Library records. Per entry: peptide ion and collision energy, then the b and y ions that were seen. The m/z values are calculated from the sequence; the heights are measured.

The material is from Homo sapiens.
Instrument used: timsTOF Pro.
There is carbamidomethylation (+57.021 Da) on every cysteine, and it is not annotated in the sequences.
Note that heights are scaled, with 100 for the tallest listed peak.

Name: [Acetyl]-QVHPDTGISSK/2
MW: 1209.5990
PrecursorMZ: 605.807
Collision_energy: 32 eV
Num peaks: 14
234.1448 47 y2+
321.1768 73 y3+
407.2037 100 b3+
491.2824 45 y5+
592.3301 28 y6+
619.2834 85 b5+
707.3570 54 y7+
777.3526 9 b7+
804.4098 97 y8+
890.4366 33 b8+
941.4687 54 y9+
977.4687 48 b9+
1040.5371 23 y10+
1064.5007 61 b10+

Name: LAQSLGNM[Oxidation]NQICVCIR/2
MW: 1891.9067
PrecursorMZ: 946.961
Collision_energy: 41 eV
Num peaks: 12
288.2030 89 y2+
448.2337 41 y3+
513.3031 58 b5+
547.3021 45 y4+
570.3246 79 b6+
707.3327 36 y5+
820.4168 100 y6+
948.4753 86 y7+
1186.5885 36 b11+
1209.5537 91 y9+
1323.5967 45 y10+
1380.6180 17 y11+

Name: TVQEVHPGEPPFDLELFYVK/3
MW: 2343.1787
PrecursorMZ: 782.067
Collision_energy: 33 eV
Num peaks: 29
201.1234 43 b2+
329.1819 27 b3+
409.2445 30 y3+
456.2655 44 y7++
458.2245 20 b4+
489.2380 64 b9++
537.7643 49 b10++
556.3130 39 y4+
557.2930 62 b5+
586.2908 58 b11++
635.8395 48 y10++
669.3970 47 y5+
684.3659 59 y11++
694.3519 27 b6+
717.3384 37 b13++
777.3979 64 y13++
798.4396 31 y6+
825.9243 36 y14++
848.4261 65 b8+
894.4538 34 y15++
894.9438 60 b16++
911.5237 8 y7+
943.9880 48 y16++
977.4687 17 b9+
1008.5093 47 y17++
1026.5507 27 y8+
1072.5386 100 y18++
1122.0728 29 y19++
1173.6190 45 y9+

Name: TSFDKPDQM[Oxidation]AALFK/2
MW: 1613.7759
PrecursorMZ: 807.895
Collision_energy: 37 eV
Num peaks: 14
294.1812 78 y2+
336.1554 8 b3+
407.2653 39 y3+
451.1823 45 b4+
549.3395 7 y5+
579.2773 100 b5+
676.3301 33 b6+
696.3749 35 y6+
791.3570 45 b7+
824.4335 60 y7+
1036.5132 50 y9+
1164.6082 35 y10+
1208.5253 14 b11+
1426.7035 19 y12+

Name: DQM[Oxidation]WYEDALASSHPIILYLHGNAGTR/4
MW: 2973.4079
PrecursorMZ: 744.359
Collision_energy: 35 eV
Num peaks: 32
244.0928 79 b2+
356.6779 74 y7++
391.1282 74 b3+
404.2252 7 y4+
413.2199 49 y8++
494.7516 34 y9++
518.2681 31 y5+
551.2936 32 y10++
575.2896 58 y6+
577.2075 40 b4+
607.8356 28 y11++
712.3485 100 y7+
712.9041 53 y13++
740.2708 21 b5+
775.8145 17 b13++
781.4335 48 y14++
825.4326 52 y8+
868.4656 53 y16++
869.3134 34 b6+
880.8829 37 b15++
903.9841 31 y17++
960.5261 42 y18++
984.3404 6 b7+
988.4959 29 y9+
996.0447 39 y19++
1053.5582 15 y20++
1055.3774 30 b8+
1101.5800 17 y10+
1118.0795 34 y21++
1199.6111 7 y22++
1214.6641 21 y11+
1424.8009 13 y13+

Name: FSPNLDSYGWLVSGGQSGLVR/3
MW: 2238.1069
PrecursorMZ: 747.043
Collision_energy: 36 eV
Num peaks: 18
430.7329 62 y9++
444.2929 29 y4+
446.2034 33 b4+
531.3250 62 y5+
559.2875 85 b5+
629.8488 100 y12++
674.3144 62 b6+
716.4050 51 y7+
739.8912 50 y14++
761.3464 51 b7+
773.4265 74 y8+
860.4584 67 y9+
924.4098 22 b8+
959.5269 63 y10+
981.4312 60 b9+
1003.0105 25 y19++
1072.6110 59 y11+
1167.5105 21 b10+

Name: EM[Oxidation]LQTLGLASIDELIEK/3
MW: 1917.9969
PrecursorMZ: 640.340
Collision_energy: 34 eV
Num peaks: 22
276.1554 30 y2+
277.0853 30 b2+
389.2395 30 y3+
390.1693 28 b3+
430.2422 22 y7++
502.3235 27 y4+
509.2768 21 y9++
518.2279 22 b4+
619.2756 19 b5+
631.3661 46 y5+
732.3597 22 b6+
746.3931 100 y6+
789.3811 36 b7+
859.4771 20 y7+
895.4844 17 y16++
902.4652 8 b8+
946.5092 64 y8+
973.5023 9 b9+
1017.5463 35 y9+
1060.5343 23 b10+
1130.6304 22 y10+
1187.6519 5 y11+

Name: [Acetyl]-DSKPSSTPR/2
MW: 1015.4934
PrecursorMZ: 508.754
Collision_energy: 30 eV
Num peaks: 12
272.1717 18 y2+
373.1718 12 b3+
373.2194 12 y3+
460.2514 7 y4+
470.2245 17 b4+
547.2834 20 y5+
557.2566 12 b5+
644.2886 7 b6+
644.3362 100 y6+
772.4312 14 y7+
842.3890 2 b8+
859.4632 9 y8+

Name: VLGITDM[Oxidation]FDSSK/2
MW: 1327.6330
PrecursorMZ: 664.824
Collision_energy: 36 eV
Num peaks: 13
234.1448 96 y2+
270.1812 79 b3+
321.1768 71 y3+
383.2653 100 b4+
436.2038 71 y4+
583.2722 70 y5+
599.3399 77 b6+
730.3076 57 y6+
845.3345 50 y7+
946.3823 73 y8+
1059.4663 41 y9+
1116.4878 86 y10+
1229.5718 62 y11+